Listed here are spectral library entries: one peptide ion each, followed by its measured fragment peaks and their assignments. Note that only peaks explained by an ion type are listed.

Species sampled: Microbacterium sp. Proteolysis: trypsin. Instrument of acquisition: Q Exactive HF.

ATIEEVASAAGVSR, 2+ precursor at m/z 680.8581
> 102.0560 4 (imm(E))
> 145.0979 8 (a2)
> 155.0817 9 (b2-H2O)
> 173.0921 21 (b2)
> 175.1186 36 (y1)
> 245.1244 9 (y2-NH3)
> 262.1508 19 (y2)
> 268.1656 44 (b3-H2O)
> 286.1750 5 (b3)
> 372.1779 16 (internal IEE)
> 415.2177 7 (b4)
> 418.2418 19 (y4)
> 489.2797 26 (y5)
> 560.3165 25 (y6)
> 647.3498 52 (y7)
> 718.3855 100 (y8)
> 817.4523 63 (y9)
> 928.4905 6 (y10-H2O)
> 946.4968 47 (y10)
> 1057.5265 5 (y11-H2O)
> 1075.5404 48 (y11)
> 1188.6276 9 (y12)
Confidence: confident

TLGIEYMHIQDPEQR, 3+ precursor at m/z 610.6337
> 143.1180 18 (internal LG-CO)
> 171.1130 9 (internal LG)
> 175.1189 6 (y1)
> 187.1442 100 (a2)
> 215.1393 17 (b2)
> 223.1555 3 (internal HI-CO)
> 251.1500 3 (internal HI)
> 269.1066 2 (internal MH)
> 272.1603 8 (b3)
> 286.1523 1 (y2-NH3)
> 300.1552 5 (internal GIE)
> 303.1774 12 (y2)
> 432.1688 2 (internal YMH)
> 463.2195 2 (internal GIEY)
> 494.2338 4 (internal HIQD)
> 512.2476 1 (y4-NH3)
> 529.2733 40 (y4)
> 561.2130 2 (internal EYMH)
> 644.3024 3 (y5)
> 755.3293 1 (y6-NH3)
> 772.3560 10 (y6)
> 885.4426 10 (y7)
> 1022.4984 10 (y8)
> 1153.5487 5 (y9)
Confidence: confident

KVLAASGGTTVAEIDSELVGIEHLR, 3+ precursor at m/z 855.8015
> 185.1651 5 (internal VL-CO)
> 201.0872 11 (internal AE)
> 210.1594 3 (b2-H2O)
> 213.1599 4 (internal VL)
> 217.0823 2 (internal SE)
> 228.1710 4 (b2)
> 243.1337 2 (internal EI)
> 284.1956 3 (internal VLA)
> 288.2028 10 (y2)
> 300.1535 2 (internal VAE)
> 330.1680 3 (internal SEL)
> 341.2568 9 (b3)
> 412.2915 5 (b4)
> 425.2617 20 (y3)
> 445.1927 3 (internal EIDS)
> 483.3344 8 (b5)
> 554.3029 29 (y4)
> 667.3918 12 (y5)
> 724.4103 100 (y6)
> 785.4515 3 (b9)
> 823.4770 47 (y7)
> 868.4924 11 (b10-H2O)
> 936.5600 32 (y8)
> 985.5651 23 (b11)
> 1065.6106 13 (y9)
> 1152.6384 25 (y10)
> 1185.6406 36 (b13)
> 1267.6663 45 (y11)
> 1298.7413 8 (b14)
> 1380.7502 19 (y12)
> 1509.7910 12 (y13)
> 1580.8279 16 (y14)
> 1679.8958 3 (y15)
Confidence: confident

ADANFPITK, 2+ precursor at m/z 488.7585
> 70.0657 44 (imm(P))
> 84.0814 32 (imm(K-NH3))
> 86.0970 100 (imm(L/I))
> 87.0561 7 (imm(N))
> 120.0808 25 (imm(F))
> 129.1026 39 (y1-H2O)
> 130.0865 28 (y1-NH3)
> 147.1127 47 (y1)
> 158.0923 6 (internal AN-CO)
> 159.0766 74 (a2)
> 186.0871 22 (internal AN)
> 187.0712 95 (b2)
> 230.1502 8 (y2-H2O)
> 248.1604 62 (y2)
> 258.1081 17 (b3)
> 301.1142 6 (internal DAN)
> 312.1925 10 (internal PIT)
> 333.1552 7 (internal ANF)
> 359.1727 5 (internal NFP)
> 361.2419 6 (y3)
> 458.2981 92 (y4)
> 587.3607 5 (y5-H2O)
> 605.3679 29 (y5)
> 719.4075 22 (y6)
> 790.4501 26 (y7)
Confidence: confident

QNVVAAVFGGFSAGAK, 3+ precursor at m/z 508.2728
> 120.0812 100 (imm(F))
> 129.1021 4 (y1-H2O)
> 130.0867 2 (y1-NH3)
> 147.1129 4 (y1)
> 177.1028 5 (internal FG-CO)
> 205.0980 4 (internal FG)
> 214.1190 1 (internal NV)
> 218.1509 1 (y2)
> 243.1088 4 (b2)
> 275.1716 6 (y3)
> 313.1885 2 (internal NVV)
> 325.1510 2 (b3-NH3)
> 342.1790 4 (b3)
> 346.2081 5 (y4)
> 424.2185 3 (b4-NH3)
> 433.2430 4 (y5)
> 441.2445 1 (b4)
> 495.2558 4 (b5-NH3)
> 512.2809 2 (b5)
> 566.2955 5 (b6-NH3)
> 580.3116 2 (y6)
> 583.3219 6 (b6)
> 637.3307 7 (y7)
> 682.3953 3 (b7)
> 694.3529 21 (y8)
> 841.4240 7 (y9)
Confidence: confident